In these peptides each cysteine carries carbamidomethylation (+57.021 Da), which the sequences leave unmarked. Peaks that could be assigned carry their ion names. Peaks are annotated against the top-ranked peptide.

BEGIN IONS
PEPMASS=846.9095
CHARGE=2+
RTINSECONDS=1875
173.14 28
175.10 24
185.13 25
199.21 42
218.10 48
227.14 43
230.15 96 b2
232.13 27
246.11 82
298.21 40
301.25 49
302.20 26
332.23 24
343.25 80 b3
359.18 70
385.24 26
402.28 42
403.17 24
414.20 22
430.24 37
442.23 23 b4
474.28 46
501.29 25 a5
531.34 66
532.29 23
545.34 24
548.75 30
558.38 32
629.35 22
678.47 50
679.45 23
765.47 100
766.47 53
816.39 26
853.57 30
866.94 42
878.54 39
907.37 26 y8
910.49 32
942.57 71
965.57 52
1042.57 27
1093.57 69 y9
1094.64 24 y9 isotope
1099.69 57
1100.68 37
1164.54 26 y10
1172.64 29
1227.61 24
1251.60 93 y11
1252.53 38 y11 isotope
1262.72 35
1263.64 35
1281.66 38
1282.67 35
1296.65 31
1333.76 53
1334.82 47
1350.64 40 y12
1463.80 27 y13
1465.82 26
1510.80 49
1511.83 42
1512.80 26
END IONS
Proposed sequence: TQLVSAWDSLNDSEK, probability 90%
Elemental formula: C72H113N19O28
Calculated mass: 1691.8002 Da
Residues the ladder does not order: T1-Q2, D8-K15

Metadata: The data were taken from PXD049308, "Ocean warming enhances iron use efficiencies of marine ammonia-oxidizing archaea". Species: Nitrosopumilus maritimus SCM1. Conditions of this sample: strain: SCM1; material: whole cells; medium: trace metal clean medium with 1 mM ammonia. Cleaved with trypsin. The mass spectrometer was Orbitrap Fusion. Expect fragment mass errors of up to 0.5 m/z.